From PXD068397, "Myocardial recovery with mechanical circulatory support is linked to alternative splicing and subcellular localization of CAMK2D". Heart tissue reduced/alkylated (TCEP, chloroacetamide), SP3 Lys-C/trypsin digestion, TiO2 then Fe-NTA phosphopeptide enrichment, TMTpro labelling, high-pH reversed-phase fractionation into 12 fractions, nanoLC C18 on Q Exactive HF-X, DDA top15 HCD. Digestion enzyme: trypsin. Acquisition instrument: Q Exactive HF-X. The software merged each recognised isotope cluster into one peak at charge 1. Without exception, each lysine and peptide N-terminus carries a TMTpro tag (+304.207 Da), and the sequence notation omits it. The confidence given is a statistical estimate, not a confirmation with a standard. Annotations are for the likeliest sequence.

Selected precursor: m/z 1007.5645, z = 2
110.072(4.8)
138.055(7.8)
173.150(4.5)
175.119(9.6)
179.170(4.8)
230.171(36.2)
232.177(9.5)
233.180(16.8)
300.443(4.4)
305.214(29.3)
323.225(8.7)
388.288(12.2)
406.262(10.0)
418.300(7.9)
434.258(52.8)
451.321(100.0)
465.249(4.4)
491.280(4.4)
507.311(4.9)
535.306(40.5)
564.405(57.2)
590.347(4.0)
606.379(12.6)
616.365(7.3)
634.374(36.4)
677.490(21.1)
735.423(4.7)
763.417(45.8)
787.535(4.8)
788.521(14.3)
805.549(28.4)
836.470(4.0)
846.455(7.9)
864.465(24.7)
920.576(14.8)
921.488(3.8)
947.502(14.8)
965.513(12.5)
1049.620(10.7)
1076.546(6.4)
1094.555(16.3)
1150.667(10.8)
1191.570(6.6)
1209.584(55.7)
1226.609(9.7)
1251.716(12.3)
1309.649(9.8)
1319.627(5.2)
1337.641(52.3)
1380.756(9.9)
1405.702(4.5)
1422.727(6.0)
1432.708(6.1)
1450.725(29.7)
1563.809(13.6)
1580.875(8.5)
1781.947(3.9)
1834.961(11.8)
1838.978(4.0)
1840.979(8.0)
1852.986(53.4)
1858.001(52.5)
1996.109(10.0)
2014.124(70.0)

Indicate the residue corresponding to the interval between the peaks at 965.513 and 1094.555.
Peak-to-peak difference 129.042; matches glutamate (E), residue mass 129.043.

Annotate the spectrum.
y1 +K = 451.321, y2 +L = 564.405, y3 +I = 677.490, y4 +Q = 805.549, y5 +D = 920.576, y6 +E = 1049.620, y7 +T = 1150.667, y8 +T = 1251.716, y9 +Q[Deamidated] = 1380.756, y11 +TV = 1580.875, b1 +E = 434.258, b2 +T = 535.306, b3 +V = 634.374, b4 +Q[Deamidated] = 763.417, b5 +T = 864.465, b6 +T = 965.513, b7 +E = 1094.555, b8 +D = 1209.584, b9 +Q = 1337.641, b10 +I = 1450.725, b11 +L = 1563.809, y4-18 = 787.535, y4-17 = 788.521, b3-18 = 616.365, b5-18 = 846.455, b6-18 = 947.502, b7-18 = 1076.546, b8-18 = 1191.570, b9-18 = 1319.627, b10-18 = 1432.708, a1 = 406.262, a2 = 507.311, a3 = 606.379, a4 = 735.423, a5 = 836.470, a9 = 1309.649, a10 = 1422.727, p = 2014.124, whole tag = 305.214

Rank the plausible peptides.
ETVQ[Deamidated]TTEDQILK
Match confidence: very strong

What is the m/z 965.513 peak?
That's b6 at m/z 965.513, in other words the first 6 residues (ETVQTT), charge 1+.

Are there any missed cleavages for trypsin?
No.